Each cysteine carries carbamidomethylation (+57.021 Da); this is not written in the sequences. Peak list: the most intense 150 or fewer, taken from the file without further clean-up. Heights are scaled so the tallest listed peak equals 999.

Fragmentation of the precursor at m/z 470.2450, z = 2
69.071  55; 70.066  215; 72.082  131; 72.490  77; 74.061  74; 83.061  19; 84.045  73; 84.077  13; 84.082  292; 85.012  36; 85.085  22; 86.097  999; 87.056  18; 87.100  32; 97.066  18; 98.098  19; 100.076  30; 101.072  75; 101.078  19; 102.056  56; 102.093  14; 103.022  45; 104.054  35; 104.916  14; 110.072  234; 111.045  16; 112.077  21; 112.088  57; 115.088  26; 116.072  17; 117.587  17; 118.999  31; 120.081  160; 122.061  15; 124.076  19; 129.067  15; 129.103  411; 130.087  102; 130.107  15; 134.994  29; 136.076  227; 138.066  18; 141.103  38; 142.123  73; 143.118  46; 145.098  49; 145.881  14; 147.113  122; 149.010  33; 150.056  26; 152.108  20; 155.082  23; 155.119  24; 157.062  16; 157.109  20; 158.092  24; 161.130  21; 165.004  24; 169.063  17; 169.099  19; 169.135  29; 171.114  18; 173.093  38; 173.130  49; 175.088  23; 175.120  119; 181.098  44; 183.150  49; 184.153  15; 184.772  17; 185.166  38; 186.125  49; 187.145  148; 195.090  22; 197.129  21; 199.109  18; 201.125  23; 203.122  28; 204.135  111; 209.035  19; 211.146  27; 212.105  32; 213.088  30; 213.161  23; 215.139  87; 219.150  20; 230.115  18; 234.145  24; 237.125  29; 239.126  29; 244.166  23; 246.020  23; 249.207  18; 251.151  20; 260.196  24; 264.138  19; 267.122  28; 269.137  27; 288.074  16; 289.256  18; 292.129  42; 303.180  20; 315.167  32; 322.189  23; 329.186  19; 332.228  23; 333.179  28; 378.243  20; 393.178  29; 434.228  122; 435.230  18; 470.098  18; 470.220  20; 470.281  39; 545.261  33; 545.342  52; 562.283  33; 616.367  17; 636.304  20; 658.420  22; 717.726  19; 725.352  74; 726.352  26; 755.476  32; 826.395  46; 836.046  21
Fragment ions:
- imm. T, 74.061
- imm. E-H2O, 84.045
- imm. K-NH3, 84.082
- imm. K-NH3 13C, 85.085
- imm. L/I, 86.097
- imm. L/I 13C, 87.100
- imm. Q, 101.072
- imm. E, 102.056
- y_1-H2O, 129.103
- y_1-NH3, 130.087
- y_1-H2O 13C, 130.107
- imm. Y, 136.076
- y_1, 147.113
- y_2-H2O, 186.125
- a_2, 187.145
- b_2-H2O, 197.129
- y_2, 204.135
- b_2, 215.139
- y_3-H2O, 315.167
- y_3, 333.179
- internal TYQ, 393.178
- y_4, 434.228
- y_4 13C, 435.230
- y_5-NH3, 545.261
- y_5, 562.283
- y_6, 725.352
- y_6 13C, 726.352
- y_7, 826.395
Peptide matches:
1. ITYQTEGK [99%]
Error: +4.8 ppm | Backbone bonds with an ion: 7 of 7 | From protein: Uncharacterized protein (KsCSTR_28500, A0A2C9CKI2) | Location: 76-83 | Species: Kuenenia stuttgartiensis | Measured neutral mass: 938.475 Da | Stretches of unproven order: none

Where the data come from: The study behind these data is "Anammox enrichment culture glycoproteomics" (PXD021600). Organisms in this study: Candidatus Kuenenia stuttgartensis and Candidatus Brocadia sapporoensis. Conditions of this sample: material: enrichment culture biomass. Proteins were digested with trypsin. Acquisition details: instrument Q Exactive, fragmentation HCD.